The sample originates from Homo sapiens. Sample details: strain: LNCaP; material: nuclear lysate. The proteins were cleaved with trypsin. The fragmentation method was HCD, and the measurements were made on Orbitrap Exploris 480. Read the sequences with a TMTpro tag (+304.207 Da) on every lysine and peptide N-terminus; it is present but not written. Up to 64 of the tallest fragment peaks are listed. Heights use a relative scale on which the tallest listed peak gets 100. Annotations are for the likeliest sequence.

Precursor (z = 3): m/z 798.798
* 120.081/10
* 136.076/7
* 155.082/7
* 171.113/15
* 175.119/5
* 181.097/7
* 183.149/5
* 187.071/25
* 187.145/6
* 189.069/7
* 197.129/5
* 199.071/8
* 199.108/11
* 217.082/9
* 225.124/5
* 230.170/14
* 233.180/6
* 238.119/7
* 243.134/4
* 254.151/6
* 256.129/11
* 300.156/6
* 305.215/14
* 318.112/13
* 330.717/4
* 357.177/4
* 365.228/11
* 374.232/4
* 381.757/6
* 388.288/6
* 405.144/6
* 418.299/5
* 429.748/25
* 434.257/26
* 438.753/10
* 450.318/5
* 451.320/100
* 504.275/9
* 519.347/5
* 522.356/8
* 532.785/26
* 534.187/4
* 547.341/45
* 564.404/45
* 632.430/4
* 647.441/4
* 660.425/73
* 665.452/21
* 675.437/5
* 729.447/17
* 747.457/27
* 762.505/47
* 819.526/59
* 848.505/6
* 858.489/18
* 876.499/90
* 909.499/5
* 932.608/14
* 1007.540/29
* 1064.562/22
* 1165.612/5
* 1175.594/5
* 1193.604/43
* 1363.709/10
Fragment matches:
451.320	y1
564.404	y2
665.452	y3
762.505	y4
381.757	y4(2+)
819.526	y5
932.608	y6
434.257	b1
547.341	b2
660.425	b3
747.457	b4
876.499	b5
1007.540	b6
1064.562	b7
1193.604	b8
1363.709	b10
647.441	y3-H2O
729.447	b4-H2O
858.489	b5-H2O
1175.594	b8-H2O
519.347	a2
632.430	a3
848.505	a5
1165.612	a8
155.082	int(GP)
171.113	int(LG)
181.097	int(PT-H2O)
187.071	int(GE)
189.069	int(MG)
199.071	int(SE-H2O)
199.108	int(PT)
217.082	int(SE)
225.124	int(EL-H2O)
238.119	int(GPT-H2O)
243.134	int(EL)
256.129	int(GPT)
300.156	int(GEL)
318.112	int(EMG)
357.177	int(GELG)
405.144	int(SEMG)
305.215	whole tag
Suggested sequence: EIISEMGELGVLGPTIK
Probability: 99%
Other contenders: none
Bonds covered: 15 of 16
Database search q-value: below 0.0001
Measured neutral mass: 2393.372 Da